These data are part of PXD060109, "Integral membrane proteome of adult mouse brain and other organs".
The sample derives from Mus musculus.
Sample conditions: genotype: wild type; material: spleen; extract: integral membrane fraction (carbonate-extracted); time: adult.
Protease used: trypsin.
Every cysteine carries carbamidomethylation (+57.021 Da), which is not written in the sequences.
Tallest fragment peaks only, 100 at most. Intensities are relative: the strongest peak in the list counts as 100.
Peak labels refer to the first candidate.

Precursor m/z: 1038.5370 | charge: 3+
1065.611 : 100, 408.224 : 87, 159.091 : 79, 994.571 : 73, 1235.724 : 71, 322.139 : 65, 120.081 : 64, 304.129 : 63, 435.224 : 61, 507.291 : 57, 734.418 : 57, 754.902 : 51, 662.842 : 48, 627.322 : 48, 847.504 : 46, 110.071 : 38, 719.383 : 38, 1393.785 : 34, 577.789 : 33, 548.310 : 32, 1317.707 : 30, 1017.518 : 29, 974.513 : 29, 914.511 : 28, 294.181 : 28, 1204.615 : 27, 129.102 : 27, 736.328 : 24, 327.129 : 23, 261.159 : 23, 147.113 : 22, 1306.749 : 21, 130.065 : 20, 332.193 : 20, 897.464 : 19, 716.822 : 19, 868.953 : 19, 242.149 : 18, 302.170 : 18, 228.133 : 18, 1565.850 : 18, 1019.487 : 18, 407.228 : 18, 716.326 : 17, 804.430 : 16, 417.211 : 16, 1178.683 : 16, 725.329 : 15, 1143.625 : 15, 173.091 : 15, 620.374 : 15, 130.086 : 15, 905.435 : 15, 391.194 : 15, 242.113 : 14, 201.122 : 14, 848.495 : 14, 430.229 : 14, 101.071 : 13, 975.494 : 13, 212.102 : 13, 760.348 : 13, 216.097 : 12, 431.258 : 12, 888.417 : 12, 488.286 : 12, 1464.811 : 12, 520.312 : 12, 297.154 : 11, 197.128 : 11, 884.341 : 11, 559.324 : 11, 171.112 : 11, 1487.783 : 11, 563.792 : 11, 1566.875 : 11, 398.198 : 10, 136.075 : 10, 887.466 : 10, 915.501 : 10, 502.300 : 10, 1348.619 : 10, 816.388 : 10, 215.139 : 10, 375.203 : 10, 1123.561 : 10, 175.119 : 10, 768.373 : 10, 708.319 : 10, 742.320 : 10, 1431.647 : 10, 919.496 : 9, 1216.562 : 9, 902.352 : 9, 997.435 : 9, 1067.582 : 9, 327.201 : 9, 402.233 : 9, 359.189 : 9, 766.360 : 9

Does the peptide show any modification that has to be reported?
Nope.

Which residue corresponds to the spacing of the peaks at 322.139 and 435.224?
They sit 113.085 apart, and that matches leucine or isoleucine (L/I) (residue mass 113.084).

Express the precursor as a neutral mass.
3112.589 Da, calculated as (m/z − 1.00728) × 3.

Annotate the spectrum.
101.071 [imm. Q], 120.081 [imm. F], 129.102 [y1-H2O], 130.086 [y1-NH3], 147.113 [y1], 171.112 [internal GI], 173.091 [internal TA], 201.122 [internal TV], 216.097 [internal SQ], 228.133 [internal LN], 242.149 [internal AGI], 261.159 [internal FL], 294.181 [y2], 302.170 [internal TVT], 304.129 [b3-H2O], 322.139 [b3], 327.201 [internal NIV], 375.203 [internal FLN], 391.194 [y3-NH3], 407.228 [a4], 408.224 [y3], 417.211 [b4-H2O], 435.224 [b4], 488.286 [internal FLNI], 507.291 [y4], 520.312 [a5], 548.310 [b5], 620.374 [y5], 734.418 [y6], 760.348 [b7-NH3], 847.504 [y7], 888.417 [b8-NH3], 905.435 [b8], 994.571 [y8], 1019.487 [b9], 1065.611 [y9], 1178.683 [y10], 1216.562 [b11-H2O], 1235.724 [y11], 1306.749 [y12], 1348.619 [b12], 1393.785 [y13], 1431.647 [b13-H2O], 1464.811 [y14]

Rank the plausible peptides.
SSFLLDNQNSQNTVTASAGIAFLNIVNFK
Reliability: 99%

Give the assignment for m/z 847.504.
The peak at m/z 847.504 is y7: the last 7 residues (LNIVNFK), charge 1+.

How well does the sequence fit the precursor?
The error is +2.0 ppm, given a calculated m/z of 1038.5349.